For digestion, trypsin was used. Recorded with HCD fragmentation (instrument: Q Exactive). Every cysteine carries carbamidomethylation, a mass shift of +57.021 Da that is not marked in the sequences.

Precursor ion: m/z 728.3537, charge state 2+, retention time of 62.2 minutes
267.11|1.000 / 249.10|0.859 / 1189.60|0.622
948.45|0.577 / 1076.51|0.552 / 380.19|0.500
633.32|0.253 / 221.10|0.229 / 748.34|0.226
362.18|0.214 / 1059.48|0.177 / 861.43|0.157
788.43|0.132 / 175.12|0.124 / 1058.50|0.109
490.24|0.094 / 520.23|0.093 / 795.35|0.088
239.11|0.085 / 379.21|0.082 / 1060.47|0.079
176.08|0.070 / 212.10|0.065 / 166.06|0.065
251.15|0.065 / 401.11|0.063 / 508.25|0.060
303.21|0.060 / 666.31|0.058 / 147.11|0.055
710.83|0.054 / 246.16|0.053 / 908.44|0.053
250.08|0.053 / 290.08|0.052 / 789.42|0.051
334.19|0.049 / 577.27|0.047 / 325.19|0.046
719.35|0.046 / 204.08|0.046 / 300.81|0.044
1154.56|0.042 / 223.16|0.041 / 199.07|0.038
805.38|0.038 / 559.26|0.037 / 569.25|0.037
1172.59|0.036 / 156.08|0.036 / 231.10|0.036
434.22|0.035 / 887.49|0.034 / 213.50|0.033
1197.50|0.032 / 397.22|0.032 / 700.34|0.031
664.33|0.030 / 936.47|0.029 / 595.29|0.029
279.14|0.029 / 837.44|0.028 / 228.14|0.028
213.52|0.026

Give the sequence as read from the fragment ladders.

In neutral form, the 2+ precursor at m/z 728.3537 has a mass of 1454.693 Da.

y ladder, read from the C-terminal end, beginning with water plus a proton (19.018):
y1 175.12: +156.10 = R
y2 246.16: +71.04 = A
y4 520.23: +274.07 = perhaps C(+57.02) + N (order unknown)
y5 633.32: +113.09 = L/I
y6 748.34: +115.02 = D
y7 861.43: +113.09 = L/I
y8 948.45: +87.02 = S
y9 1076.51: +128.06 = Q
y10 1189.60: +113.09 = L/I
Remainder from the last y ion to MH+: 266.10 = perhaps E + H (order unknown)

b ions, from the N-terminus, starting at a proton (1.007):
b2 267.11: +266.10 = perhaps E + H (order unknown)
b3 380.19: +113.08 = L/I
b4 508.25: +128.06 = Q
b5 595.29: +87.04 = S
b ion 936.47: +341.18 = an open gap

Reading, N- to C-terminus: [266.10 Da]LQSLDL[274.07 Da]AR (unresolved stretches are given as masses). I and L are not distinguished.

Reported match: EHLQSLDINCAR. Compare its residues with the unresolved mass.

EH accounts for the 266.10 gap (calc. 266.102).
NC(+57.02) accounts for the 274.07 gap (calc. 274.074).
Peptide mass: 1454.694 Da (calculated).

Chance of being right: 99%
Interpreted peaks: y1 at 175.12 | internal-HL-CO at 223.16 | internal-IN at 228.14 | a2 at 239.11 | y2 at 246.16 | b2-H2O at 249.10 | internal-HL at 251.15 | b2 at 267.11 | b3-H2O at 362.18 | internal-HLQ at 379.21 | b3 at 380.19 | b4-H2O at 490.24 | b4 at 508.25 | y4 at 520.23 | b5-H2O at 577.27 | b5 at 595.29 | y5 at 633.32 | precursor-H2O++ at 719.35 | y6 at 748.34 | b7-H2O at 805.38 | y7 at 861.43 | b8 at 936.47 | y8 at 948.45 | y9-H2O at 1058.50 | y9-NH3 at 1059.48 | y9 at 1076.51 | y10 at 1189.60